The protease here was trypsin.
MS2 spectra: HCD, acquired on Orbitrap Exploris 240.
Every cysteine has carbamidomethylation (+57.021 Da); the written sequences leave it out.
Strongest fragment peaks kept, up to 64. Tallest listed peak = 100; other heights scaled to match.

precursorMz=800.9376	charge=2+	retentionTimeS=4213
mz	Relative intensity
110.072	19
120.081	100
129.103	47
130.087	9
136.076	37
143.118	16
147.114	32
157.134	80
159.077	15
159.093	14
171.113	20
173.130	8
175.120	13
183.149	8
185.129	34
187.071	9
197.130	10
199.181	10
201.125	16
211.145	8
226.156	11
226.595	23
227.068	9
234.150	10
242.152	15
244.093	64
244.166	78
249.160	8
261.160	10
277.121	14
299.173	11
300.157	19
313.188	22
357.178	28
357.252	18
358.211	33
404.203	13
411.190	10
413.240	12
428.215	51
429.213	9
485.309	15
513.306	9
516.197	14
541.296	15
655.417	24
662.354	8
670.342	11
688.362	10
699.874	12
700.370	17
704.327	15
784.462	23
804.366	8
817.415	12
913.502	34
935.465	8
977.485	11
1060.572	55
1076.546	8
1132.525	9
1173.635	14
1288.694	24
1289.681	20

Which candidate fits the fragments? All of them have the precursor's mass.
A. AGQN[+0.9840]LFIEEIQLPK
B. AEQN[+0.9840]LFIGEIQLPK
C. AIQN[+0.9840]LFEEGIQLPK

AIQN[+0.9840]LFEEGIQLPK (C). Matched b and y ions: 4 for A, 7 for B and 15 for C.

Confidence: 0.99
Peak assignments:
120.08	immonium F
129.10	y1-18
130.09	y1-17
143.12	int. GI-28
147.11	y1
157.13	a2
159.08	int. EG-28
171.11	int. GI
183.15	int. LP-28
185.13	b2
187.07	int. EG
211.15	int. LP
226.16	y2-18
242.15	int. IQ
244.09	int. QN[+0.9840]
244.17	y2
261.16	int. LF
277.12	int. FE
299.17	int. GIQ
300.16	int. EGI
313.19	b3
357.18	int. IQN[+0.9840]
357.25	y3
411.19	b4-17
428.22	b4
485.31	y4
513.31	a5
541.30	b5
655.42	y6
688.36	b6
699.87	y12-18^2
700.37	y12-17^2
784.46	y7
817.42	b7
913.50	y8
1060.57	y9
1288.69	y11